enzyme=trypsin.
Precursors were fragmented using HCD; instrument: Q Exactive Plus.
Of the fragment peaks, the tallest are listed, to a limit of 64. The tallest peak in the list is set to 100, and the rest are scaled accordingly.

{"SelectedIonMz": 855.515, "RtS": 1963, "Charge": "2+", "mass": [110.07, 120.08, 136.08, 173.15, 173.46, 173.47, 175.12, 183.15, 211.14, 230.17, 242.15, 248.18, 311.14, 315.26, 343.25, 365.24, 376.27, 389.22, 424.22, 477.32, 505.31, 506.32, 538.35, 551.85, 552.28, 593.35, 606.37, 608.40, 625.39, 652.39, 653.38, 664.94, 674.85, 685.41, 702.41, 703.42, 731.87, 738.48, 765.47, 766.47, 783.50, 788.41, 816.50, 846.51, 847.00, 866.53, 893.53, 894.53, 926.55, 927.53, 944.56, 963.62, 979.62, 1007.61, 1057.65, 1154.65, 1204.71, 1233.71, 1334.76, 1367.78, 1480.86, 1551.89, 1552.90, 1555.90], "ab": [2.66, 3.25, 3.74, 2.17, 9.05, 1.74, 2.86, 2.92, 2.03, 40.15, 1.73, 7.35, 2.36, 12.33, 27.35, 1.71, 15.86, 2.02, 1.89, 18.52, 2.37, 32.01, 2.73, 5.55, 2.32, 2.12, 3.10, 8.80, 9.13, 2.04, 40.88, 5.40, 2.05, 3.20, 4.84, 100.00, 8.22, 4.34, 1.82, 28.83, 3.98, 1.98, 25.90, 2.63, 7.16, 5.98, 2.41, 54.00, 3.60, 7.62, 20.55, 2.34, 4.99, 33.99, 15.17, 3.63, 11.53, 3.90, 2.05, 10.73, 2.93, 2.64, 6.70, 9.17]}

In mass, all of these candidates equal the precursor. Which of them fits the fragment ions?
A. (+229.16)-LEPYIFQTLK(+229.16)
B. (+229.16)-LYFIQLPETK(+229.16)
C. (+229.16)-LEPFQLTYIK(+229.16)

B, which is (+229.16)-LYFIQLPETK(+229.16).

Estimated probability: 0.99
Peaks accounted for:
120.08,imm F
136.08,imm Y
183.15,internal-LP-CO
211.14,internal-LP
230.17,tag ion
242.15,internal-IQ
311.14,internal-YF
315.26,a1
343.25,b1
376.27,y1
389.22,internal-FIQ
424.22,internal-YFI
477.32,y2
506.32,b2
552.28,internal-YFIQ
606.37,y3
625.39,a3
653.38,b3
685.41,y4-H2O
703.42,y4
738.48,a4
766.47,b4
816.50,y5
846.51,precursor-H2O++
847.00,precursor-NH3++
866.53,a5
894.53,b5
926.55,y6-H2O
927.53,y6-NH3
944.56,y6
979.62,a6
1007.61,b6
1057.65,y7
1204.71,y8
1233.71,b8
1334.76,b9
1367.78,y9